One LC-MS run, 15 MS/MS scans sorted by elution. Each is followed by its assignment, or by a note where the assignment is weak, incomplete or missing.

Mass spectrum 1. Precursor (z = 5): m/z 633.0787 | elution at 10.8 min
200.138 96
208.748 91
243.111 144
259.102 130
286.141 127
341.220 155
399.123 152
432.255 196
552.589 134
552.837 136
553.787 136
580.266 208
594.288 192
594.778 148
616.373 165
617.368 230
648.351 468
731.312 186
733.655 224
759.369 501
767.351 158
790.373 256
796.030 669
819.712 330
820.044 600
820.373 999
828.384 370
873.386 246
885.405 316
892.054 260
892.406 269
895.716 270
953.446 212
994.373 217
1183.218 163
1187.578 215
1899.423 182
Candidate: GDLSNGC[Carbamidomethyl]ASTGAHYNPENQPHGHPDDKER isolated at M+1 [75%] / GDLSN[Deamidated]GC[Carbamidomethyl]ASTGAHYNPENQPHGHPDDKER [10%]
Organism: Galleria mellonella
Fragment matches under the best match: 432.255 y3+, 759.369 y6+, 953.446 y8+, 1187.578 y10+, 594.288 y10++, 828.384 y14++, 552.589 y14+++, 885.405 y15++, 796.030 y21+++, 819.712 y22+++, 892.054 y24+++, 286.141 b3+, 820.044 y22+++ iso1, 820.373 y22+++ iso2

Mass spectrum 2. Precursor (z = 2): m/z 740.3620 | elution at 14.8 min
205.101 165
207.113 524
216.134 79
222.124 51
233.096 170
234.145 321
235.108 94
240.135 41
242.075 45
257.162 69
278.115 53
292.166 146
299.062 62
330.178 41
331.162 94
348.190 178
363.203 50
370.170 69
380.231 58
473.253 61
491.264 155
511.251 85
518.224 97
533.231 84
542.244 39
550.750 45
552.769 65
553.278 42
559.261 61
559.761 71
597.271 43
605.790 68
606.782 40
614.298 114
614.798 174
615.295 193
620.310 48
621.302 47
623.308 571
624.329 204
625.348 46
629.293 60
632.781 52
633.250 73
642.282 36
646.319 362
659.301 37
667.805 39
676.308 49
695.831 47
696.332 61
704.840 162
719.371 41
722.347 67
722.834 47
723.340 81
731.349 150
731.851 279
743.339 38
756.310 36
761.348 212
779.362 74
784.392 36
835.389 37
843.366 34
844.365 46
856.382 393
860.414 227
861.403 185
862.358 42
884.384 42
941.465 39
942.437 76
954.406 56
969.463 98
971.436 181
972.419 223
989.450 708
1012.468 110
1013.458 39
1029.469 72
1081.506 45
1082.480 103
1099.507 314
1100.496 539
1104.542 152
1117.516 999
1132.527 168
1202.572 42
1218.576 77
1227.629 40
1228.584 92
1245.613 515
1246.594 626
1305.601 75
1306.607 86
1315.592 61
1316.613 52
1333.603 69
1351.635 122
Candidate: AYKQEVDLYNSK + a sodium ion in place of a proton (+21.982 Da) (site open) [90%]
Fragment matches: 234.145 y2+, 348.190 y3+, 511.251 y4+, 624.329 y5+, 761.348 y6+, 860.414 y7+, 989.450 y8+, 1117.516 y9+, 559.261 y9++, 1245.613 y10+, 623.308 y10++, 704.840 y11++, 235.108 b2+, 363.203 b3+, 491.264 b4+, 620.310 b5+, 719.371 b6+, 856.382 b7+, 969.463 b8+, 1132.527 b9+, 1333.603 b11+, 216.134 y2-H2O+, 330.178 y3-H2O+, 331.162 y3-NH3+, 743.339 y6-H2O+, 971.436 y8-H2O+, 972.419 y8-NH3+, 1099.507 y9-H2O+, 1100.496 y9-NH3+, 550.750 y9-NH3++, 614.298 y10-H2O++, 614.798 y10-NH3++, 695.831 y11-H2O++, 696.332 y11-NH3++, 473.253 b4-H2O+, 1315.592 b11-H2O+, 207.113 a2+, 941.465 a8+, 1104.542 a9+, 731.349 prec-H2O++, 731.851 prec-NH3++, 257.162 int KQ, 278.115 int YN, 292.166 int YK, 559.761 y9++ iso1, 615.295 y10-NH3++ iso1

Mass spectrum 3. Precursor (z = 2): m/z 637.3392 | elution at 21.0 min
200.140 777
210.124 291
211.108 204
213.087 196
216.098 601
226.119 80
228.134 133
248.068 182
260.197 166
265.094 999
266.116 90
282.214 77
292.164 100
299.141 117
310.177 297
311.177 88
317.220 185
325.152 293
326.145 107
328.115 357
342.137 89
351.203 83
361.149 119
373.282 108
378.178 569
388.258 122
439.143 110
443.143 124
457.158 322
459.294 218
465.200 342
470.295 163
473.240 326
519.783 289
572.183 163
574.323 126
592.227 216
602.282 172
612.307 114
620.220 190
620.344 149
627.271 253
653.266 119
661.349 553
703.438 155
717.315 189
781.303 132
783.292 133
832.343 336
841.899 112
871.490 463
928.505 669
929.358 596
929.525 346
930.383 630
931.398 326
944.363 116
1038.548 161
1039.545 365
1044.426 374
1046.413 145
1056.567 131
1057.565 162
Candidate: SQQGPLSDAAGIK isolated at M+2 [99%]
Mods: none; Organism: Galleria mellonella
Fragment matches: 260.197 y2+, 317.220 y3+, 388.258 y4+, 459.294 y5+, 574.323 y6+, 661.349 y7+, 871.490 y9+, 928.505 y10+, 1056.567 y11+, 216.098 b2+, 1038.548 y11-H2O+, 1039.545 y11-NH3+, 519.783 y11-H2O++, 326.145 b3-H2O+, 1057.565 y11+ iso1

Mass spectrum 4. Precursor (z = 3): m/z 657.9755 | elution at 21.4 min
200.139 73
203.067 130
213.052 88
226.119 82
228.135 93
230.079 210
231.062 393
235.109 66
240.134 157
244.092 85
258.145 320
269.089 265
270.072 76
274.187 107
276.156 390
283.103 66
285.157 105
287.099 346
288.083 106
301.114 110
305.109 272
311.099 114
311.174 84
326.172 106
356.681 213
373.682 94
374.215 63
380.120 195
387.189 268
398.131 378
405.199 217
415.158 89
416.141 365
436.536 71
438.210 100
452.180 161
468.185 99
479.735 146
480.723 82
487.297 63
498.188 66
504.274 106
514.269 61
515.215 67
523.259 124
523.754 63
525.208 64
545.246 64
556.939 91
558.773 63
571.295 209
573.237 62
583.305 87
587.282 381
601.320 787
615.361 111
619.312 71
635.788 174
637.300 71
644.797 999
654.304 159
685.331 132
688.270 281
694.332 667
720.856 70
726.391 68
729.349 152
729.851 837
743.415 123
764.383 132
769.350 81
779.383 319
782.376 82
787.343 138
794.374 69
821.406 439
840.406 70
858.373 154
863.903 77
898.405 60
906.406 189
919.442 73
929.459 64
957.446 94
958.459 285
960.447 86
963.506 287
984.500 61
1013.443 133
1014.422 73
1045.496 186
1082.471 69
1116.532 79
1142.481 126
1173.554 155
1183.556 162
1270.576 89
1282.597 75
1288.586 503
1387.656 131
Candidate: NN[Deamidated]GQVAVN[Deamidated]GASHGYPVEEK [95%]
Mods: deamidation on N2 and deamidation on N8; Mass error: +3.9 ppm; Organism: Galleria mellonella
Fragment matches: 276.156 y2+, 405.199 y3+, 504.274 y4+, 601.320 y5+, 764.383 y6+, 821.406 y7+, 958.459 y8+, 479.735 y8++, 1045.496 y9+, 523.259 y9++, 1116.532 y10+, 558.773 y10++, 1173.554 y11+, 587.282 y11++, 1288.586 y12+, 644.797 y12++, 1387.656 y13+, 694.332 y13++, 729.851 y14++, 779.383 y15++, 230.079 b2+, 287.099 b3+, 415.158 b4+, 258.145 y2-H2O+, 387.189 y3-H2O+, 583.305 y5-H2O+, 1270.576 y12-H2O+, 635.788 y12-H2O++, 685.331 y13-H2O++, 213.052 b2-NH3+, 269.089 b3-H2O+, 270.072 b3-NH3+, 398.131 b4-NH3+, 200.139 int QV-CO, 228.135 int QV, 244.092 int N[Deamidated]GA, 285.157 int GQV, 301.114 int N[Deamidated]GQ, 326.172 int PVE

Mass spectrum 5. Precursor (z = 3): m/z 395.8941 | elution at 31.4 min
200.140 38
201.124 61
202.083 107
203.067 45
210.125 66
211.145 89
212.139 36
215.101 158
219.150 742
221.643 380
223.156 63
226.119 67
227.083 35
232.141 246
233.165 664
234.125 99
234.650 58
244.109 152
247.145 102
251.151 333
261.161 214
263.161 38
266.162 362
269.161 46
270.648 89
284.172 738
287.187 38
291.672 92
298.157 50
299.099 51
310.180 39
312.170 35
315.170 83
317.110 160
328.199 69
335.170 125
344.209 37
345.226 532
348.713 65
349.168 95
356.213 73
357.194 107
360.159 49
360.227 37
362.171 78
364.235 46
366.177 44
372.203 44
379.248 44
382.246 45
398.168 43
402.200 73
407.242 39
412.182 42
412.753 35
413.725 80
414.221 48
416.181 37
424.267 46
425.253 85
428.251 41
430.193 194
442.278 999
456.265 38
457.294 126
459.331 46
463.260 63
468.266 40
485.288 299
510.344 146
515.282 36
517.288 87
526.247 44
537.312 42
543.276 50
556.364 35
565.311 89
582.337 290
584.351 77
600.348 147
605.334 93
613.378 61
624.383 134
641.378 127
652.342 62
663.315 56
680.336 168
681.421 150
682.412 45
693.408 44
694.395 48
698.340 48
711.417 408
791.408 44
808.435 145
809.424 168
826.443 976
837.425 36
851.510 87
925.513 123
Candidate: LFVDSNILHK [99%]
Mods: none; Mass error: +4.3 ppm; Organism: Galleria mellonella; Specificity: one end was not made by the enzyme
Fragment matches: 284.172 y2+, 510.344 y4+, 624.383 y5+, 711.417 y6+, 356.213 y6++, 826.443 y7+, 413.725 y7++, 925.513 y8+, 463.260 y8++, 261.161 b2+, 360.227 b3+, 266.162 y2-H2O+, 379.248 y3-H2O+, 693.408 y6-H2O+, 694.395 y6-NH3+, 808.435 y7-H2O+, 809.424 y7-NH3+, 233.165 a2+, 299.099 int DSN-H2O, 315.170 int SNI, 317.110 int DSN, 362.171 int FVD, 364.235 int ILH, 416.181 int VDSN, 428.251 int SNIL, 430.193 int DSNI

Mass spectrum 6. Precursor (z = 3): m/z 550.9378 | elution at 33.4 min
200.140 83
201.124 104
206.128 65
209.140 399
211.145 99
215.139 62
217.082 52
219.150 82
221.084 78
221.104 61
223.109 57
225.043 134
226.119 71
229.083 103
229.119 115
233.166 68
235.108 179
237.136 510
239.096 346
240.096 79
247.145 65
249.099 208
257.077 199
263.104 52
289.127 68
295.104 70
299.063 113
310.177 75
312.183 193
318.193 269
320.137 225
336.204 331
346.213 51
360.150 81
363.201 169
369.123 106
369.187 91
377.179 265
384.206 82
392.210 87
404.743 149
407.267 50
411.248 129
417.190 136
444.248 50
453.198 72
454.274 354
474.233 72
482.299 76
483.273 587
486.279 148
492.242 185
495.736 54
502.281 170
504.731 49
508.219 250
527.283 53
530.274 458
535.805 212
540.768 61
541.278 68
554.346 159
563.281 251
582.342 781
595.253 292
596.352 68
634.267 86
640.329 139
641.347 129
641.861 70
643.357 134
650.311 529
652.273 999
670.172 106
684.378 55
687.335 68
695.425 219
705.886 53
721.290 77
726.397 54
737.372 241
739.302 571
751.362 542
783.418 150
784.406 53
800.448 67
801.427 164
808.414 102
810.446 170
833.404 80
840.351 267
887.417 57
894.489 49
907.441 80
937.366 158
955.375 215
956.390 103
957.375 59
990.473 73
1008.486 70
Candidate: HVVFVLDTSGSMSDR isolated at M+1 [99%]
Mods: none; Organism: Galleria mellonella
Fragment matches: 377.179 y3+, 508.219 y4+, 595.253 y5+, 652.273 y6+, 739.302 y7+, 840.351 y8+, 955.375 y9+, 237.136 b2+, 336.204 b3+, 483.273 b4+, 582.342 b5+, 695.425 b6+, 810.446 b7+, 360.150 y3-NH3+, 289.127 y5-H2O++, 634.267 y6-H2O+, 721.290 y7-H2O+, 937.366 y9-H2O+, 318.193 b3-H2O+, 209.140 a2+, 554.346 a5+, 201.124 int LD-CO, 217.082 int DT, 219.150 int VF-CO, 229.119 int LD, 247.145 int VF, 346.213 int VVF

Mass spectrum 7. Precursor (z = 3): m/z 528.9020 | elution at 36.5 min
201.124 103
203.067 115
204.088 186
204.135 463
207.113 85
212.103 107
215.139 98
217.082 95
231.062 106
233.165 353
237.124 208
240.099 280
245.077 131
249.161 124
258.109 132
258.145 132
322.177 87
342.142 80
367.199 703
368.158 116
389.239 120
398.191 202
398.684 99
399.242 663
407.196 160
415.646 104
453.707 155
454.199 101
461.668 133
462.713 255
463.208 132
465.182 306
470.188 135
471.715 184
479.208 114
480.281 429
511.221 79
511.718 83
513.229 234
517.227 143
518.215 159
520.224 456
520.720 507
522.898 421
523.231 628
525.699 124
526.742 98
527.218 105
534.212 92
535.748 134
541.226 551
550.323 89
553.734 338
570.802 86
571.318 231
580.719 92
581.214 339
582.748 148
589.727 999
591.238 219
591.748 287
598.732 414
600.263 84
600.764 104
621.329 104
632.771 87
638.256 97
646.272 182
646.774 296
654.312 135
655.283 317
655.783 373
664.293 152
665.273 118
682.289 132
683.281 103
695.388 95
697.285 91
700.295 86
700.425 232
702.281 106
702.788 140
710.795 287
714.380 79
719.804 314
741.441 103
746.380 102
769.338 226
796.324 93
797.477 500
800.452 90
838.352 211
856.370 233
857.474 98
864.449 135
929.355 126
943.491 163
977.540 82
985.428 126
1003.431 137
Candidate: none found

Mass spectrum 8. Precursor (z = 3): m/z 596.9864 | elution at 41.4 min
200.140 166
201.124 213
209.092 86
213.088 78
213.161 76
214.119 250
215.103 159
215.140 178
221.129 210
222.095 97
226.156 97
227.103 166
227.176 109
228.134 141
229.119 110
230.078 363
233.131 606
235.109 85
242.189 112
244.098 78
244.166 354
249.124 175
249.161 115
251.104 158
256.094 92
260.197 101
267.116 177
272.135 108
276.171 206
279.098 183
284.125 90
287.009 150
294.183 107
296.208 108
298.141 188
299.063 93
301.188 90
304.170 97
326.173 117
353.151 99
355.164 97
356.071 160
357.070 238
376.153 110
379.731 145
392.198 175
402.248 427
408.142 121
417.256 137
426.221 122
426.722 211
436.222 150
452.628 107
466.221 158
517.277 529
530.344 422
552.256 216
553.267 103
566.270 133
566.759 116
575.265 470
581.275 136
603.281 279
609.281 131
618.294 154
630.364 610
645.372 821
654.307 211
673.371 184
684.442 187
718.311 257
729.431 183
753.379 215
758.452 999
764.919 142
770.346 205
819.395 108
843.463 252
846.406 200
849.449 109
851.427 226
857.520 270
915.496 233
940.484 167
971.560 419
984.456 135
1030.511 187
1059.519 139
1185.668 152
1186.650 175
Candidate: M[Oxidation]IDNIDVNVLDINRK isolated at M+1 [99%]
Mods: oxidation on M1; Organism: Galleria mellonella
Fragment matches: 417.256 y3+, 530.344 y4+, 645.372 y5+, 758.452 y6+, 379.731 y6++, 857.520 y7+, 971.560 y8+, 1185.668 y10+, 376.153 b3+, 603.281 b5+, 718.311 b6+, 654.307 b6-CH4SO+, 753.379 b7-CH4SO+, 233.131 a2+

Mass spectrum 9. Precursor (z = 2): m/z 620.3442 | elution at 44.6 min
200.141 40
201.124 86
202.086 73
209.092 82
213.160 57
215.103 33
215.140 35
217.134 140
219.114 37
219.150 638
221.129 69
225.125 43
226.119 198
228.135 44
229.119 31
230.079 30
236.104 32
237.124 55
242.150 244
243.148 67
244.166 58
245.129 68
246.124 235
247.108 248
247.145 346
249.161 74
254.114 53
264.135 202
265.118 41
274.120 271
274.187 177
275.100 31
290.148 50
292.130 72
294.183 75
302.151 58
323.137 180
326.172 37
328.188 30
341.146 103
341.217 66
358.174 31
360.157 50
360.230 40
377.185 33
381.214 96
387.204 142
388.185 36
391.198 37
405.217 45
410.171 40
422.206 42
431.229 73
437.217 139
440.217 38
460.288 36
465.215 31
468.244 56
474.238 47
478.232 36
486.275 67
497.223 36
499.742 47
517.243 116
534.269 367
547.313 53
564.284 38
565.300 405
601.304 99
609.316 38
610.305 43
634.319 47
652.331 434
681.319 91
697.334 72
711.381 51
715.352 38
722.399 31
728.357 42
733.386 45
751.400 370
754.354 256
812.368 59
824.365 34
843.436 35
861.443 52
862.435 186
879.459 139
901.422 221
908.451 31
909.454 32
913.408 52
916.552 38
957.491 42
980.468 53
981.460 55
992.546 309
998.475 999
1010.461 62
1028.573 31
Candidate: FVLQVSPSSFK isolated at M+1 [99%]
Mods: none
Fragment matches: 294.183 y2+, 381.214 y3+, 468.244 y4+, 565.300 y5+, 652.331 y6+, 751.400 y7+, 879.459 y8+, 992.546 y9+, 247.145 b2+, 360.230 b3+, 634.319 y6-H2O+, 733.386 y7-H2O+, 861.443 y8-H2O+, 862.435 y8-NH3+, 431.229 y8-H2O++, 219.150 a2+, 341.217 int VLQ

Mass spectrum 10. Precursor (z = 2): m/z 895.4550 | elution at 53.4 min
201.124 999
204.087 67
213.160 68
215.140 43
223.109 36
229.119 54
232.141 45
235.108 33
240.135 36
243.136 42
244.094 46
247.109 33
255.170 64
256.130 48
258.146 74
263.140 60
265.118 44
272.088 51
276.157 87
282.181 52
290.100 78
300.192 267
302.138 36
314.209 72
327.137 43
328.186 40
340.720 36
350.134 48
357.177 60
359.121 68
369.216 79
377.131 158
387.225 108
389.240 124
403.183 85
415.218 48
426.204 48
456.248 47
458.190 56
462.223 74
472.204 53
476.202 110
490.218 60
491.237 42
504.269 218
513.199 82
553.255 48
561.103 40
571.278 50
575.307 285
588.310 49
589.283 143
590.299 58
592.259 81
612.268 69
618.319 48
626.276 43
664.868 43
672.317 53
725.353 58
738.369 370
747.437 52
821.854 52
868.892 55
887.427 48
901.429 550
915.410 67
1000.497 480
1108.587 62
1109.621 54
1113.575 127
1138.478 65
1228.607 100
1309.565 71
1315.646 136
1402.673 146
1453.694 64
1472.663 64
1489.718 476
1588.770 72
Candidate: SLVSSSDIVYYADLEK isolated at M+1 [99%]
Mods: none; Organism: Galleria mellonella
Fragment matches: 276.157 y2+, 389.240 y3+, 504.269 y4+, 575.307 y5+, 738.369 y6+, 901.429 y7+, 1000.497 y8+, 1113.575 y9+, 1228.607 y10+, 1315.646 y11+, 1402.673 y12+, 1489.718 y13+, 1588.770 y14+, 201.124 b2+, 300.192 b3+, 387.225 b4+, 258.146 y2-H2O+, 1472.663 y13-NH3+, 282.181 b3-H2O+, 369.216 b4-H2O+, 456.248 b5-H2O+, 213.160 int LV, 215.140 int LE-CO, 229.119 int DI, 235.108 int YA, 243.136 int LE, 263.140 int VY, 272.088 int SSD-H2O, 290.100 int SSD, 327.137 int YY, 328.186 int DIV, 350.134 int YAD, 377.131 int SSSD, 403.183 int SSDI, 415.218 int SDIV, 426.204 int VYY, 513.199 int YYAD

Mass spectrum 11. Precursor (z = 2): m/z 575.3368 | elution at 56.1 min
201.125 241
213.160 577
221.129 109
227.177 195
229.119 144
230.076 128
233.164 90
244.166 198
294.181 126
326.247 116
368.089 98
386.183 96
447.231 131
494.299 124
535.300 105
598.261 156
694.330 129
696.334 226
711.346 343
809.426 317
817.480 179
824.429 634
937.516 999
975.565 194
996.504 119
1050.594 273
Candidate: VLLLLENWK plus a sodium ion in place of a proton (+21.982 Da), site not determined [90%]
Fragment matches: 598.261 y4+, 711.346 y5+, 824.429 y6+, 937.516 y7+, 1050.594 y8+, 213.160 b2+, 326.247 b3+, 817.480 b7+, 227.177 int LL

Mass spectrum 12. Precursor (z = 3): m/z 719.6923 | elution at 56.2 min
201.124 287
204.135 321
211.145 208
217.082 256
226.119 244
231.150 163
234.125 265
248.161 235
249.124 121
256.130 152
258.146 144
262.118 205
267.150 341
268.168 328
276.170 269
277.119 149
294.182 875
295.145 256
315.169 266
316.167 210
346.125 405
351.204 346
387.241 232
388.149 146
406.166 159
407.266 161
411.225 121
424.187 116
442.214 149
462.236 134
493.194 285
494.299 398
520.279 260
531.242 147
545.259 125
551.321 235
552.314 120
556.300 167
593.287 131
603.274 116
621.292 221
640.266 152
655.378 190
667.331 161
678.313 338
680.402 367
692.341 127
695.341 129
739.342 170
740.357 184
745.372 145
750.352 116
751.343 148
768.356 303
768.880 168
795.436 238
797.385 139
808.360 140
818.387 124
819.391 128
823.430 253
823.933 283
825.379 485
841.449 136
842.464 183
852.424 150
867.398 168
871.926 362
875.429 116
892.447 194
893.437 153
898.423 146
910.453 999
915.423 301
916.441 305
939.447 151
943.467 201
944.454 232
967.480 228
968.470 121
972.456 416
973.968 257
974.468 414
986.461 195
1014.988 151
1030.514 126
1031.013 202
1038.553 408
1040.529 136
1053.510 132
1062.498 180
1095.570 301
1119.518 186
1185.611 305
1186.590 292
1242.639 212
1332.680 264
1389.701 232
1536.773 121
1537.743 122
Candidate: KSEEFFFFK[Carbamidomethyl]DDSVSLFK [55%] / K[Carbamidomethyl]SEEFFFFKDDSVSLFK [5%]
Fragment matches under the best match: 294.182 y2+, 407.266 y3+, 204.135 y3++, 494.299 y4+, 680.402 y6+, 795.436 y7+, 910.453 y8+, 1095.570 y9+, 1242.639 y10+, 1389.701 y11+, 1536.773 y12+, 768.880 y12++, 1014.988 y16++, 621.292 b5+, 768.356 b6+, 915.423 b7+, 1062.498 b8+, 739.342 b11++, 276.170 y2-H2O+, 892.447 y8-H2O+, 893.437 y8-NH3+, 898.423 y14-NH3++, 603.274 b5-H2O+, 750.352 b6-H2O+, 751.343 b6-NH3+, 867.398 b14-NH3++, 346.125 int SEE, 424.187 int EFF, 442.214 int FFF, 493.194 int SEEF

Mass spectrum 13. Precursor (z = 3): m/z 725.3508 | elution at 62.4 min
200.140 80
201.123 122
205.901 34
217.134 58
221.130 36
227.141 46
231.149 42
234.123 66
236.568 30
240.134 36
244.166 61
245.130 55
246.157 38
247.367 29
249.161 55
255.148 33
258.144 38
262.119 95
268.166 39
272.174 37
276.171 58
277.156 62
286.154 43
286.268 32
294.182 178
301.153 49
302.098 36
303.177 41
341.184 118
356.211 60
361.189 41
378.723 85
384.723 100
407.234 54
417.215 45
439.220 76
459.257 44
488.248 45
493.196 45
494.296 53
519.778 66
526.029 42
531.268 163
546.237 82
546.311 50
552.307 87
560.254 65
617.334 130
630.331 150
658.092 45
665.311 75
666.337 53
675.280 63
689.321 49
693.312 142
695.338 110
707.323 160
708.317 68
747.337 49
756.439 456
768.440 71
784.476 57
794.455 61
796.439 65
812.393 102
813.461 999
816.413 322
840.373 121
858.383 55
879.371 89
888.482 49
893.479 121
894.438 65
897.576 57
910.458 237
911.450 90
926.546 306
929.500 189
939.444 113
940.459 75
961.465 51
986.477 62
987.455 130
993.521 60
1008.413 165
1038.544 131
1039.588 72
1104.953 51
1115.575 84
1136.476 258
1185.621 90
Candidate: NIC[Carbamidomethyl]SGDSGGPLWLWVNNQR isolated at M+1 [90%]
Mods: carbamidomethylation on C3; Organism: Galleria mellonella
Fragment matches: 303.177 y2+, 417.215 y3+, 531.268 y4+, 630.331 y5+, 816.413 y6+, 929.500 y7+, 1115.575 y8+, 286.154 y2-NH3+, 812.393 y14-H2O++, 200.140 a2+

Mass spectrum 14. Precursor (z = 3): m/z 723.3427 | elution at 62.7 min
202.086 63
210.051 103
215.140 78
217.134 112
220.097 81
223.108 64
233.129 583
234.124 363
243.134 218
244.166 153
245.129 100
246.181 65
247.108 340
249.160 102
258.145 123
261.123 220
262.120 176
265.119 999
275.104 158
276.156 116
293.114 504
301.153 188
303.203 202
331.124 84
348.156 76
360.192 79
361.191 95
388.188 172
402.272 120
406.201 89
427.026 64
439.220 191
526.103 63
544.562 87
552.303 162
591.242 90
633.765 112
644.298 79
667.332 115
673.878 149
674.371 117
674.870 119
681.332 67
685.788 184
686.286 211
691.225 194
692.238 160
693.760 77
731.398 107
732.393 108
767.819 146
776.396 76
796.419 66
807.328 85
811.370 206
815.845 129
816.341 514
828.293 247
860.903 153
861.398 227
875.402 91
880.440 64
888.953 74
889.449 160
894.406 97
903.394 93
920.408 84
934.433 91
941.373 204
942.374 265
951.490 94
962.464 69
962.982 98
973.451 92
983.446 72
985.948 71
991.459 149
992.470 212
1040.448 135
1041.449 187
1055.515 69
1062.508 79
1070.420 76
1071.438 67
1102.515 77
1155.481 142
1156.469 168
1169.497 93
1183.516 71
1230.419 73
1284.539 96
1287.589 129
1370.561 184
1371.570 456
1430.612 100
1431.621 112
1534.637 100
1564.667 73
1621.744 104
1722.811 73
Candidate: none found

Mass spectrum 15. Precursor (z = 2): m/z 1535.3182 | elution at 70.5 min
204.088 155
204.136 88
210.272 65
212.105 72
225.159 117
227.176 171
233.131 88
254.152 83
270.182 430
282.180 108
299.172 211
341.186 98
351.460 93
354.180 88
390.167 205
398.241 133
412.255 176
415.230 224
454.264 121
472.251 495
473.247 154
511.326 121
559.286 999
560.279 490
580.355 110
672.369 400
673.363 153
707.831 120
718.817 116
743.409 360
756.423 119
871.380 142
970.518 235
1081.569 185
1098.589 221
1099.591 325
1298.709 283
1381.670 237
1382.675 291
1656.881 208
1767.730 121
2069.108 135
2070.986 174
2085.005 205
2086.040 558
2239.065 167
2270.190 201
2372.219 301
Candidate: LLGQVSVTAIGNC[Carbamidomethyl]VN[Deamidated]ELTVQNLAISGPNGK isolated at M+2 [55%] / LLGQVSVTAIGN[Deamidated]C[Carbamidomethyl]VNELTVQNLAISGPNGK isolated at M+2 [30%]
Organism: Galleria mellonella
Fragment matches under the best match: 204.136 y2+, 415.230 y4+, 472.251 y5+, 559.286 y6+, 672.369 y7+, 743.409 y8+, 1098.589 y11+, 1298.709 y13+, 2086.040 y20+, 227.176 b2+, 412.255 b4+, 511.326 b5+, 1081.569 y11-NH3+, 580.355 b6-H2O+, 212.105 int PN, 299.172 int LGQ, 398.241 int LGQV, 1099.591 y11+ iso1

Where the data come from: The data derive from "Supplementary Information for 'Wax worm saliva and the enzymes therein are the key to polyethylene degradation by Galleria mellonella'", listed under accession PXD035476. Sampled organism(s): Galleria mellonella. Saliva diluted in Tris-Cl/NaCl/DTT/glycerol buffer; tryptic peptides separated on Easy-nLC 1000 with PepMap C18 (15 cm), 60 min gradient; Q Exactive HF, data-dependent top-15 HCD, positive mode; Sequest/Proteome Discoverer search. Peptides were generated by digestion with trypsin. Data were collected on Q Exactive HF.